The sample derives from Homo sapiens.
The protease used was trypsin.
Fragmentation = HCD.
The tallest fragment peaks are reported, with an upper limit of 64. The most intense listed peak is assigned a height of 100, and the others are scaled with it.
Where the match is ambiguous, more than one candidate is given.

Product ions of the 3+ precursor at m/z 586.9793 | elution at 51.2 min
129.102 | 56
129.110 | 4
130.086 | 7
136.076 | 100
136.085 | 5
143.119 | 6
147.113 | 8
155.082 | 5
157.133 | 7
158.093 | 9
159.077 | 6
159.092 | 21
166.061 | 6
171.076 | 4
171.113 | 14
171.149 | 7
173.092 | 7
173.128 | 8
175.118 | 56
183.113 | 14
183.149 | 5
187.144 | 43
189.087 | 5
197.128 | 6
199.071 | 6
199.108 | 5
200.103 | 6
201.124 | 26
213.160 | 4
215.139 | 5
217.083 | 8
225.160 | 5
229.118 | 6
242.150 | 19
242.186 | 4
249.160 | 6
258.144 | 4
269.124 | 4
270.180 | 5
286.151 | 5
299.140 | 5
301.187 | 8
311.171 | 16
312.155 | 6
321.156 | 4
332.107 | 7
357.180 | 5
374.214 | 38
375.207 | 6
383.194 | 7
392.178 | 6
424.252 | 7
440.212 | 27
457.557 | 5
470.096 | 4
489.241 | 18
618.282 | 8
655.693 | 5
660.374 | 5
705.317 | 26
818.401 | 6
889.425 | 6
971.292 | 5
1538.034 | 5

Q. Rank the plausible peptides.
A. ESIAGLVVTAISEDAQR - 0.99

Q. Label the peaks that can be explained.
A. {"158.093": "y1-NH3", "175.118": "y1", "189.087": "a2", "199.071": "b2-H2O", "217.083": "b2", "242.150": "int. IAG", "270.180": "int. GLV", "286.151": "y2-NH3", "312.155": "b3-H2O", "332.107": "int. SED", "374.214": "y3", "383.194": "b4-H2O", "440.212": "b5-H2O", "489.241": "y4", "618.282": "y5", "705.317": "y6", "818.401": "y7", "889.425": "y8"}

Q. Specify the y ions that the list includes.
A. y1, y3, y4, y5, y6, y7 and y8.